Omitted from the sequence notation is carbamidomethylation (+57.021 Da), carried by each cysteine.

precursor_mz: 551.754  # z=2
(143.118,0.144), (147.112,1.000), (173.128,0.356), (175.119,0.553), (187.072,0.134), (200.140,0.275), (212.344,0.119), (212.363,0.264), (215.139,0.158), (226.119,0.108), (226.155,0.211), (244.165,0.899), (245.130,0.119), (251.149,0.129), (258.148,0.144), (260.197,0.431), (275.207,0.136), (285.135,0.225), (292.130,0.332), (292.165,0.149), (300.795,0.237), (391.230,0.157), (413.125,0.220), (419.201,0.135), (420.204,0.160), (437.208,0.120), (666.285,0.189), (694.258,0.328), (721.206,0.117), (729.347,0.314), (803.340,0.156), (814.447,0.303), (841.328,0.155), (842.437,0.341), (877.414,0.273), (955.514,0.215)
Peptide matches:
  EGIHCDFPK, 0.99
Chemical formula: C48H71N13O15S | Bonds covered: 6 of 8 | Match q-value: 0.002 | Protein: Complement factor H-related 1 (Cfhr1, F7ESI5) | Precursor neutral mass: 1101.493 Da | Order not fixed by the main ion series: E1-G2, C5-D6
Fragment annotation: 147.112 y1, 244.165 y2, 391.230 y3, 666.285 y5, 803.340 y6, 187.072 b2, 437.208 b4, 419.201 b4-H2O, 694.258 b6-H2O, 841.328 b7-H2O

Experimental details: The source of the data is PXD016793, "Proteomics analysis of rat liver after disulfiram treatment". The specimen is from Rattus norvegicus. Digestion enzyme: trypsin. Run on Q Exactive, fragmented with HCD.